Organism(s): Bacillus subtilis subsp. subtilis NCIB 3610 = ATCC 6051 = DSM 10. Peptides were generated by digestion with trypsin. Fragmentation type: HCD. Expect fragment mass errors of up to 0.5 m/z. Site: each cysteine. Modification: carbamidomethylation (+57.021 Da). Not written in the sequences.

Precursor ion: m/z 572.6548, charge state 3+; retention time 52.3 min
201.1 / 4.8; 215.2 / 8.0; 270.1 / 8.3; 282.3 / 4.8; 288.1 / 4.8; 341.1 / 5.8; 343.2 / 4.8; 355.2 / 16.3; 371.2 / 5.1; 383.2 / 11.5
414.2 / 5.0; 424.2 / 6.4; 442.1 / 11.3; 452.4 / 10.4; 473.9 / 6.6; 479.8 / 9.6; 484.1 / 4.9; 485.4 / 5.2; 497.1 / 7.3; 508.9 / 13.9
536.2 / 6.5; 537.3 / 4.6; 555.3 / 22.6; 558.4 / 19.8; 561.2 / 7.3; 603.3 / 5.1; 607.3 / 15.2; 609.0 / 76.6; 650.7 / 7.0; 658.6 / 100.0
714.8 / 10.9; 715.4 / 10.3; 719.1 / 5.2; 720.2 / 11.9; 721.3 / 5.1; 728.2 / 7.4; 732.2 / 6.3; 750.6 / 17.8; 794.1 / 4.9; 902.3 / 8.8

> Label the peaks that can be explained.
  561.2 y4
  452.4 y8(2+)
  508.9 y9(2+)
  558.4 y10(2+)
  609.0 y11(2+)
  658.6 y12(2+)
  714.8 y13(2+)
  750.6 y14(2+)
  794.1 y15(2+)
  288.1 b3
  270.1 b3-H2O
  383.2 b4-H2O

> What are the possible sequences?
ESAIVTVIGLGDVMRR
Certainty: firm